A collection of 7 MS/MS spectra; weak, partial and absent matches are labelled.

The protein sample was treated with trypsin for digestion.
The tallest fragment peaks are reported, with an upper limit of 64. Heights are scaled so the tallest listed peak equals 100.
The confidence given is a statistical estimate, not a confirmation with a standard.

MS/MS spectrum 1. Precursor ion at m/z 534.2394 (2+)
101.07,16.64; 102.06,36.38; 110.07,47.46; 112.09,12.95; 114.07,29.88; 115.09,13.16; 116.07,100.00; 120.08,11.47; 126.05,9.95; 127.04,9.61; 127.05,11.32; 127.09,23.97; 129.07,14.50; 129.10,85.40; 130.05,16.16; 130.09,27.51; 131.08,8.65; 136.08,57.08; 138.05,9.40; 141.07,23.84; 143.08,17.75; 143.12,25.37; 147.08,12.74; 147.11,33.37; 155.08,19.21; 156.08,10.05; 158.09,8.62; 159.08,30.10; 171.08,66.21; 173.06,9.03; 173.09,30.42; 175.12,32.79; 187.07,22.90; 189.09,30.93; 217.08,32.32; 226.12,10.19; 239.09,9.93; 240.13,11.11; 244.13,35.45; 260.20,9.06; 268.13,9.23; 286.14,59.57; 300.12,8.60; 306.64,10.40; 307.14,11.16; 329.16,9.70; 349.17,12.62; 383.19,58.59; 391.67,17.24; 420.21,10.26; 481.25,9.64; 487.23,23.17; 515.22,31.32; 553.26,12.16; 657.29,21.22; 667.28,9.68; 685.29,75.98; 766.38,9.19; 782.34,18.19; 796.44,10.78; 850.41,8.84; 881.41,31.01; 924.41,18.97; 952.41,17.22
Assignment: unknown

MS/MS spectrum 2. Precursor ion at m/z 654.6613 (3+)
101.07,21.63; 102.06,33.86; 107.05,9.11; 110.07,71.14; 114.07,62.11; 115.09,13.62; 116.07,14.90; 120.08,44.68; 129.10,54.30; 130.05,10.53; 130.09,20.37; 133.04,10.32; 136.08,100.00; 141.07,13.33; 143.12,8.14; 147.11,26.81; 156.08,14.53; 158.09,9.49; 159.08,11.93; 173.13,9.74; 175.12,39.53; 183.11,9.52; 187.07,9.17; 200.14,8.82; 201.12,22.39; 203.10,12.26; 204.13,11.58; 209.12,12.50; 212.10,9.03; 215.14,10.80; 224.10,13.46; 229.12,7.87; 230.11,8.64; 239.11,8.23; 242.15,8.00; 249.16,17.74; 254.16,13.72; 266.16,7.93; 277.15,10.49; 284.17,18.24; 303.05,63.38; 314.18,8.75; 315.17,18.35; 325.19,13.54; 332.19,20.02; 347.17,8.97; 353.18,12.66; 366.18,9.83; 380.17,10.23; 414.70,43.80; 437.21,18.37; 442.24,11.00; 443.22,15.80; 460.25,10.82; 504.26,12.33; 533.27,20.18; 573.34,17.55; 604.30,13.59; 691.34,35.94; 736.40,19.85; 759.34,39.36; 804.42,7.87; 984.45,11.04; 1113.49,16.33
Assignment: RPSYTN[Ammonia-loss]GPQEIYIQQGK
P(correct): 70%
Peak assignments:
136.08: immonium Y
129.10: y1-H2O
759.34: b7
102.06: immonium E
147.11: y1
101.07: immonium Q
130.09: y1-NH3
533.27: int YIQQ
332.19: y3
736.40: y6
315.17: y3-NH3
573.34: y5
1113.49: b10
443.22: y4-NH3
254.16: b2
504.26: b4
204.13: y2
984.45: b9
442.24: y4-H2O
460.25: y4
380.17: b7^2+
314.18: y3-H2O

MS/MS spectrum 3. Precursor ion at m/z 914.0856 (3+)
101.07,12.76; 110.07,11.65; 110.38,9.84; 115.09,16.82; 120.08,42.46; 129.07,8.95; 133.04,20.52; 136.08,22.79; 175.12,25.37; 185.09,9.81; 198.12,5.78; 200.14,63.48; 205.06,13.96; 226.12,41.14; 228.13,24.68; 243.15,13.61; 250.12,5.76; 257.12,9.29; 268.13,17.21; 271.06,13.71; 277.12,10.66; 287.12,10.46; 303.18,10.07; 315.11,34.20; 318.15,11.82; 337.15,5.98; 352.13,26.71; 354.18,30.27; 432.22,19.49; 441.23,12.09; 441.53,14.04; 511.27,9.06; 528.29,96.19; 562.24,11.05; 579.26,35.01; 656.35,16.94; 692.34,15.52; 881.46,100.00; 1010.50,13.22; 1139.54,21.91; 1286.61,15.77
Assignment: [Carbamidomethyl]-GIFGM[Oxidation]IYPGC[Carbamidomethyl]PSTFEEPQQPQQR
P(correct): 75%
Peak assignments:
881.46: y7
528.29: y4
200.14: a2
120.08: immonium F
226.12: int PQ
579.26: b5
315.11: int PGC[Carbamidomethyl]
354.18: int PQQ
352.13: int FGM[Oxidation]
175.12: y1
228.13: b2
136.08: immonium Y
1139.54: y9
133.04: immonium C(cam)
432.22: b4
656.35: y5
1286.61: y10
692.34: b6
205.06: int GM[Oxidation]
1010.50: y8
101.07: immonium Q
441.23: y7^2+
318.15: int GM[Oxidation]I
277.12: int FE
303.18: y2
185.09: int PS
257.12: int QQ
511.27: y4-NH3
198.12: int PQ-CO

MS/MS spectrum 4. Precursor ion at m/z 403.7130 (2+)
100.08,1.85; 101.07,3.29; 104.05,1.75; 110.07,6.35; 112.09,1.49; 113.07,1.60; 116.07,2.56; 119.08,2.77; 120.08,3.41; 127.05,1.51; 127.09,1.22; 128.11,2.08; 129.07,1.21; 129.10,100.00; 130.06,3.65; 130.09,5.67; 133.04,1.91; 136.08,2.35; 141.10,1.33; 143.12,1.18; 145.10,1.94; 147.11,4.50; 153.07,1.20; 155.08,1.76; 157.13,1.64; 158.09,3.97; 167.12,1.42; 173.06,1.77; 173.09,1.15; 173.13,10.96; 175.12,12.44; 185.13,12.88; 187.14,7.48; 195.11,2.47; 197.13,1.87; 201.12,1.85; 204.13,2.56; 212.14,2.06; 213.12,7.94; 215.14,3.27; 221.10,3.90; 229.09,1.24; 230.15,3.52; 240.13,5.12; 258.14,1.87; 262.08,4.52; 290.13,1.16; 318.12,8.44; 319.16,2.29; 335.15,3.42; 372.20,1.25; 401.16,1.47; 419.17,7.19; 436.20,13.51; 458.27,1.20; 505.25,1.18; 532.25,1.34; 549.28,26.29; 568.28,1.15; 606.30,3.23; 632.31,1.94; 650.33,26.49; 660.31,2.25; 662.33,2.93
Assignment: LSGLTC[Carbamidomethyl]R
P(correct): 98%
Peak assignments:
549.28: y4
436.20: y3
175.12: y1
173.13: a2
318.12: y2-NH3
419.17: y3-NH3
240.13: b3-H2O
158.09: y1-NH3
230.15: a3
335.15: y2
606.30: y5
133.04: immonium C(cam)
258.14: b3
201.12: b2
112.09: immonium R-NH3
532.25: y4-NH3

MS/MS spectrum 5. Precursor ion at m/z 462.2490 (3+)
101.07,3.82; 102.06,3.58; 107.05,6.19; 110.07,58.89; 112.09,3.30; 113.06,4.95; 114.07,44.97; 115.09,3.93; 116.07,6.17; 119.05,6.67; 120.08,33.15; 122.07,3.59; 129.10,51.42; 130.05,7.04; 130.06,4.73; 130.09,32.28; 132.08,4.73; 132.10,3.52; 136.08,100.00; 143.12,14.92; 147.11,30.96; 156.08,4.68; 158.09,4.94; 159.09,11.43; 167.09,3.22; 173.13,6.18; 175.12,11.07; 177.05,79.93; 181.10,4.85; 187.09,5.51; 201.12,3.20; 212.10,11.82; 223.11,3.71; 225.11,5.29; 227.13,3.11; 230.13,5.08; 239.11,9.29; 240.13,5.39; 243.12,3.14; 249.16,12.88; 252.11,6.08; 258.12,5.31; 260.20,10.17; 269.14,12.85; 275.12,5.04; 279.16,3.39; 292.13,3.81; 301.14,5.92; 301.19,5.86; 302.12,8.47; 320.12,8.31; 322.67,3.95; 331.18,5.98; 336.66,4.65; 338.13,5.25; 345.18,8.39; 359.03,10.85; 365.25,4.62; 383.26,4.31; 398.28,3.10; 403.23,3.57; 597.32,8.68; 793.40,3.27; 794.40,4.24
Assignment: KTHHNAVSSYIK
P(correct): 50%
Peak assignments:
136.08: immonium Y
110.07: immonium H
129.10: y1-H2O
130.09: y1-NH3
147.11: y1
260.20: y2
597.32: y5
345.18: b6^2+
320.12: int SSY-H2O
301.14: b5-NH3^2+
338.13: int SSY
336.66: b6-NH3^2+

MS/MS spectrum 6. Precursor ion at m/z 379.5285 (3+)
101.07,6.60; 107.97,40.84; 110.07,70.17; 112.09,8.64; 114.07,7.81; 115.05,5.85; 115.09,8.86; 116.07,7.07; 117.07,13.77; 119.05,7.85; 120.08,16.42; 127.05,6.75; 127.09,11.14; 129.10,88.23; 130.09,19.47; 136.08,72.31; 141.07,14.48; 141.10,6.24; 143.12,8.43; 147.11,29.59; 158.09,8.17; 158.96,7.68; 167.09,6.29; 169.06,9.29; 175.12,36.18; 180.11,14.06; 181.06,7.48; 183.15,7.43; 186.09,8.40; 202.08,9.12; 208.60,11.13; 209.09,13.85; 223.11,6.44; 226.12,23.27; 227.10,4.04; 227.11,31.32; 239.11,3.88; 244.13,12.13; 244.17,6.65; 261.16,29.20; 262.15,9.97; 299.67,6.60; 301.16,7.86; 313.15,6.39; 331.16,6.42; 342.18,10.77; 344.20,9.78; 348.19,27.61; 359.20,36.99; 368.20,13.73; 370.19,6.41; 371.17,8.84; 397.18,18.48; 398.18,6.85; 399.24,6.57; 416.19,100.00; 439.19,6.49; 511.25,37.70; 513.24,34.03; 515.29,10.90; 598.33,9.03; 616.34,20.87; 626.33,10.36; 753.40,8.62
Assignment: [Carbamidomethyl]-SRDPIYSNK
P(correct): 65%
Peak assignments:
416.19: b3
129.10: y1-H2O
136.08: immonium Y
511.25: y4
513.24: b4
147.11: y1
261.16: y2
348.19: y3
130.09: y1-NH3
117.07: a1
244.13: y2-NH3
208.60: b3^2+
626.33: b5
598.33: a5
112.09: immonium R-NH3
301.16: b2
398.18: b3-H2O
331.16: y3-NH3

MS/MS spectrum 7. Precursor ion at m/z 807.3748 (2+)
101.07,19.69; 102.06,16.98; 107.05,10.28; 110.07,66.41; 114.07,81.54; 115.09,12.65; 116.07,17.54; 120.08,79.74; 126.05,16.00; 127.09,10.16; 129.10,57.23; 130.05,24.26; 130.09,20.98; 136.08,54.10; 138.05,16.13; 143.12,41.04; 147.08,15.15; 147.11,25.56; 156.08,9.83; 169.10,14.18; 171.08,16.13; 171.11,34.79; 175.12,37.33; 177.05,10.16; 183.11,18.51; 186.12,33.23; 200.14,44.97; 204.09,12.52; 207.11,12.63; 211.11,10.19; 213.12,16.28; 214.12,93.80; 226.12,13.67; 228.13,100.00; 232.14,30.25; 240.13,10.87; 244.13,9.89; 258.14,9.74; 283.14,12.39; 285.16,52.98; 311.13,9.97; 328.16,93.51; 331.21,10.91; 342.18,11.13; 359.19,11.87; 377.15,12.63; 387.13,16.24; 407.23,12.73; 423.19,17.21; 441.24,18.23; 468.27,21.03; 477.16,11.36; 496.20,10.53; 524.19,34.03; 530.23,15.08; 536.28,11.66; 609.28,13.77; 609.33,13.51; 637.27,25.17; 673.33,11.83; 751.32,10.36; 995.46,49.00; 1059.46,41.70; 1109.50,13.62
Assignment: [Carbamyl]-GINLNPC[Carbamidomethyl]EHIM[Oxidation]EK
P(correct): 75%
Peak assignments:
214.12: b2
328.16: b3
110.07: immonium H
129.10: y1-H2O
995.46: y8-CH4SO
1059.46: y8
524.19: int PC[Carbamidomethyl]EH
186.12: a2
147.11: y1
637.27: int PC[Carbamidomethyl]EHI
130.09: y1-NH3
441.24: b4
423.19: y3
102.06: immonium E
387.13: int PC[Carbamidomethyl]E
530.23: y8^2+
1109.50: y9-CH4SO
609.33: y5-CH4SO
359.19: y3-CH4SO
673.33: y5
536.28: y4
342.18: int NLN
311.13: b3-NH3
258.14: y2-H2O